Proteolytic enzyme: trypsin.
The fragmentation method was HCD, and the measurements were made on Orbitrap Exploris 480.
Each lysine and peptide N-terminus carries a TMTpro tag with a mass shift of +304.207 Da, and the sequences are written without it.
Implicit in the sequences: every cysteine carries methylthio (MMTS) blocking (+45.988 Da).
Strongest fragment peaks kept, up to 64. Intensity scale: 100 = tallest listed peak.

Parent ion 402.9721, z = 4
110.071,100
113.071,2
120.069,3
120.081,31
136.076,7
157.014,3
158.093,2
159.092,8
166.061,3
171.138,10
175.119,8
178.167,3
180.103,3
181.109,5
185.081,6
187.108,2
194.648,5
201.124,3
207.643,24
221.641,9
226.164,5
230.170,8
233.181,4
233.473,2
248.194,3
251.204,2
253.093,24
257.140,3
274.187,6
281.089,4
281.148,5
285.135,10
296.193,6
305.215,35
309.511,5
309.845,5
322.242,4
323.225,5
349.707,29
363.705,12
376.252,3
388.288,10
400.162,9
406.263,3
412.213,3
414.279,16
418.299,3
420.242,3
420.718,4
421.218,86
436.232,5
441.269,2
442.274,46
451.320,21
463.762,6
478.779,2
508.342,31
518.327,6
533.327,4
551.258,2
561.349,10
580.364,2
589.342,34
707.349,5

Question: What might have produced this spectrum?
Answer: HFHDIM[+15.9949]GK (high, 95%)

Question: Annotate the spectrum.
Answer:
451.32  y1
226.16  y1^2
508.34  y2
442.27  b1
221.64  b1^2
589.34  b2
363.71  b3^2
421.22  b4^2
281.15  b4^3
412.21  b4-H2O^2
414.28  a1
561.35  a2
253.09  int(HD)
257.14  int(FH-CO)
285.14  int(FH)
400.16  int(FHD)
110.07  immonium H
120.08  immonium F
305.22  intact tag

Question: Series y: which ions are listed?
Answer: y1 and y2.

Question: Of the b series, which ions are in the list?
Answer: b1, b2, b3 and b4.

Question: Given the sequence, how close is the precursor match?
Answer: theoretical_mz=402.9758; error=-9.1 ppm.

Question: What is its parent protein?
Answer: DAZ-associated protein 1 (DAZAP1, Q96EP5), residues 174 to 181.